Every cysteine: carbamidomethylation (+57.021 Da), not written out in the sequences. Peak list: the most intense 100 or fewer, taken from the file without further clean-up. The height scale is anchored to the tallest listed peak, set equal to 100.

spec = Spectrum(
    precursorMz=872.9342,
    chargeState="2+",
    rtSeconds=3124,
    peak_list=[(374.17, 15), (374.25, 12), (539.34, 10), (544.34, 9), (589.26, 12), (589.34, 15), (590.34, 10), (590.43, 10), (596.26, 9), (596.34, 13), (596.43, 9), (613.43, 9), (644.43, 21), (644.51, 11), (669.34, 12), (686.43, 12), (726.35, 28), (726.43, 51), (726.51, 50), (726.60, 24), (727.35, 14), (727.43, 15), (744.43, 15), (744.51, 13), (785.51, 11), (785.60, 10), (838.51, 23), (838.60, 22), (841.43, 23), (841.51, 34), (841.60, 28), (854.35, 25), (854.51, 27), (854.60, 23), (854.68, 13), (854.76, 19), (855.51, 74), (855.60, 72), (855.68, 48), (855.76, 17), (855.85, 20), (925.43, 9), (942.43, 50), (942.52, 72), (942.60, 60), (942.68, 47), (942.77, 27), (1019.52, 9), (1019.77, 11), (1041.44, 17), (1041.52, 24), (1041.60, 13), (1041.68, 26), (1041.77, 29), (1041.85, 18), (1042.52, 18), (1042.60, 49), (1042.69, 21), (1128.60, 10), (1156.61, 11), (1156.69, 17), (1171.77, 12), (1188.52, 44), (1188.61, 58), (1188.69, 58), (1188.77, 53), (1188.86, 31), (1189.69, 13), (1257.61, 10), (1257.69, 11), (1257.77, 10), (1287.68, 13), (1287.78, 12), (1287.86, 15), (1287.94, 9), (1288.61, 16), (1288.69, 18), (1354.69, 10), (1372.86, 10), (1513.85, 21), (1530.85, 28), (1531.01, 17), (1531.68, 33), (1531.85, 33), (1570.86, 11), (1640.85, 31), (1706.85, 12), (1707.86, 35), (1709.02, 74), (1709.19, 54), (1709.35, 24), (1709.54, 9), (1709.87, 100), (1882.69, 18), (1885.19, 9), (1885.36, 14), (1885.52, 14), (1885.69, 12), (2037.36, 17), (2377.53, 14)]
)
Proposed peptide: LTGGEVFVTDHTNAQR
Certainty: 90%
PTMs: none
Elemental formula: C74H117N23O26
Calculated mass: 1743.8540 Da
Error: -0.1 ppm
Explained intensity: 19%
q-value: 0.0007
Observed mass: 1743.854 Da
Order taken from the database: L1-T2, G3-E5, A14-Q15
Ion assignments: y3+ = 374.17, b6-H2O+ = 539.34, y5+ = 589.34, y11++ = 644.43, b7-H2O+ = 686.43, y6+ = 726.43, b8-H2O+ = 785.51, y7+ = 841.51, y8-NH3+ = 925.43, y8+ = 942.52, b10+ = 1019.77, y9+ = 1041.77, b11+ = 1156.69, y10+ = 1188.69, b12+ = 1257.69, y11+ = 1287.86, b13-NH3+ = 1354.69, y14-NH3+ = 1513.85, y14+ = 1530.85, b15+ = 1570.86

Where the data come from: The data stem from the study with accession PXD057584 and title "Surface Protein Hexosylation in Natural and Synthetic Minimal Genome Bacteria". The study's record names Mycoplasmoides genitalium G37 and Mycoplasma mycoides subsp. capri str. GM12. Sample conditions: strain: JCVI-Syn3A; material: membrane-enriched cell fraction; genotype: synthetic minimal genome; medium: SP4 medium with 3 mg/mL maltose; time: stationary phase; extract: trypsin/Lys-C digest, C18 cleanup. Peptides were generated by digestion with trypsin. Run on LTQ Orbitrap Velos Pro. Fragment m/z values are accurate only to about 0.5.